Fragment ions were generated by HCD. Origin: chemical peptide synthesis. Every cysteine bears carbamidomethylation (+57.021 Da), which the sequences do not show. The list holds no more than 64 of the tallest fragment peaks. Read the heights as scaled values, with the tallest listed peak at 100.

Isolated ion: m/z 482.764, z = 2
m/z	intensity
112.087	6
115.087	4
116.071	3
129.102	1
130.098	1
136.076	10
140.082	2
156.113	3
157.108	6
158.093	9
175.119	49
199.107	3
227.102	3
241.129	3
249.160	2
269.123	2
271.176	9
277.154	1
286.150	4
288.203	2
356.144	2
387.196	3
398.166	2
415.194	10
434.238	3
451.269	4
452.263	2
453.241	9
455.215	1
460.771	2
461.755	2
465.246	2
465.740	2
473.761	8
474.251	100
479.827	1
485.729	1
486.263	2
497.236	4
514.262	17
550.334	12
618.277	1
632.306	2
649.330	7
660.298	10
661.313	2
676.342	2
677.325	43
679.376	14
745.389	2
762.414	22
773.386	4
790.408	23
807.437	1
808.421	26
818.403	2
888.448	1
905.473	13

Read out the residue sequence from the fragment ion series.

Precursor record: m/z 482.764 | charge 2+ | neutral mass 963.513 Da.

y series from the C-terminal end, starting value H2O + H+ (19.018):
y1 175.119: +156.101 = R
y2 288.203: +113.084 = L/I
y3 451.269: +163.066 = Y
y4 550.334: +99.065 = V
y5 679.376: +129.042 = E
y6 808.421: +129.045 = E
End of the y ladder to MH+: 156.10 = R

The b series goes from the N-terminus, and its starting value is a proton (1.007):
b2 286.150: +285.143 = a gap (could be E + R, or V + W, in either order)
b3 415.194: +129.044 = E
b4 514.262: +99.068 = V
b5 677.325: +163.063 = Y
b6 790.408: +113.083 = L/I
Interval from the last b ion to the full peptide (MH+ less H2O): 156.10 = R

Match: REEVYIR, calculated mass 963.514 Da. The ladders do not distinguish L from I.

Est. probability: 0.99
Fragment assignments:
112.087 → immonium R-NH3
136.076 → immonium Y
157.108 → y1-H2O
158.093 → y1-NH3
175.119 → y1
249.160 → internal-YI-CO
269.123 → b2-NH3
271.176 → y2-NH3
277.154 → internal-YI
286.150 → b2
288.203 → y2
387.196 → a3
398.166 → b3-NH3
415.194 → b3
434.238 → y3-NH3
451.269 → y3
473.761 → precursor-H2O(2+)
474.251 → precursor-NH3(2+)
486.263 → a4
497.236 → b4-NH3
514.262 → b4
550.334 → y4
649.330 → a5
660.298 → b5-NH3
677.325 → b5
679.376 → y5
762.414 → a6
773.386 → b6-NH3
790.408 → b6
808.421 → y6